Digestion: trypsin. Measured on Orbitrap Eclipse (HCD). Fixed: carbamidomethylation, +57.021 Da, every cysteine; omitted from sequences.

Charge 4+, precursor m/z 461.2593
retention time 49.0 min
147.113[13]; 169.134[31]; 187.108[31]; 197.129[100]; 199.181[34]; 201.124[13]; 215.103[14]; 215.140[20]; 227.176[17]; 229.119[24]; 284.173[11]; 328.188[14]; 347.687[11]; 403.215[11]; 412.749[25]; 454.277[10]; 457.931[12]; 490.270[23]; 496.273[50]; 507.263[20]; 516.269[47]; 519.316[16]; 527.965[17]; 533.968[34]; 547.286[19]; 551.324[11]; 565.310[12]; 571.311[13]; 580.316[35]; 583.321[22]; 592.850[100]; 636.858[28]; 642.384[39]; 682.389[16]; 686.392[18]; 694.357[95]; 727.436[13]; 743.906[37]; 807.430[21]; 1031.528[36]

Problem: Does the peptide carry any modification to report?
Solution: No, none to report.

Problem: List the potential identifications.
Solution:
#1 EIIDVIKPDHVEGIHK 0.99

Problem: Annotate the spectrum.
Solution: 147.11 -> y1 | 284.17 -> y2 | 454.28 -> y4 | 583.32 -> y5 | 682.39 -> y6 | 1031.53 -> y9 | 516.27 -> y9^2+ | 580.32 -> y10^2+ | 636.86 -> y11^2+ | 686.39 -> y12^2+ | 457.93 -> y12^3+ | 743.91 -> y13^2+ | 496.27 -> y13^3+ | 533.97 -> y14^3+ | 565.31 -> y5-18 | 507.26 -> y9-18^2+ | 571.31 -> y10-18^2+ | 215.14 -> a2 | 328.19 -> int. IDV

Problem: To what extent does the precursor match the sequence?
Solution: Calc. m/z 461.2585, error +1.8 ppm.

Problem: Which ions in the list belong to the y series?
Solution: y1, y2, y4, y5, y6, y9, y10, y11, y12, y13 and y14.